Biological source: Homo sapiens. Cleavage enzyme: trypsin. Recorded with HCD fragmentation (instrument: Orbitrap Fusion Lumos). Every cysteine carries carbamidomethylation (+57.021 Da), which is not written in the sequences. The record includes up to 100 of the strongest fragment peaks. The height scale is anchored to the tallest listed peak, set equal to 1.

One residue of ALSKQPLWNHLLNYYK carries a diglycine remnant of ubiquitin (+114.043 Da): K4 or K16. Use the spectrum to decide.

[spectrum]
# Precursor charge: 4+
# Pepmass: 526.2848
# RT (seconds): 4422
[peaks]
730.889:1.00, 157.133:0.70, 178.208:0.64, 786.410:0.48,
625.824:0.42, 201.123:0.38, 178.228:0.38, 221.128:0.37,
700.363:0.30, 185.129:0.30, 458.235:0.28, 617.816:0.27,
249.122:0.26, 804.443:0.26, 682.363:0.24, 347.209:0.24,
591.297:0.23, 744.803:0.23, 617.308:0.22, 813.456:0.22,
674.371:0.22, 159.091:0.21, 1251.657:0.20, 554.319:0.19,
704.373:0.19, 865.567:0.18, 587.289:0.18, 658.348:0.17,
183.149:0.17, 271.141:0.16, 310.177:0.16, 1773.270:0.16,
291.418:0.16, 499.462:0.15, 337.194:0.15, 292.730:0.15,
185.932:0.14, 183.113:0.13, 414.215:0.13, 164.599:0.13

There is a fit between y9(2+) at 625.824, y5 at 700.363 and y11(2+) at 730.889 and K4, and none between y9(2+) at 625.824, y5 at 700.363 and y11(2+) at 730.889 and K16. The peptide is ALSK[GG]QPLWNHLLNYYK; the site is K4.

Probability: 99%
Peak annotations: 157.133 = a2, 159.091 = Imm-W, 183.113 = internal LS-H2O, 185.129 = b2, 201.123 = internal LS, 310.177 = y2, 414.215 = internal LWN, 458.235 = internal SK[GG]Q, 587.289 = y4, 617.308 = y9-NH3(2+), 625.824 = y9(2+), 682.363 = y10(2+), 700.363 = y5, 730.889 = y11(2+), 786.410 = y12-NH3(2+), 813.456 = y6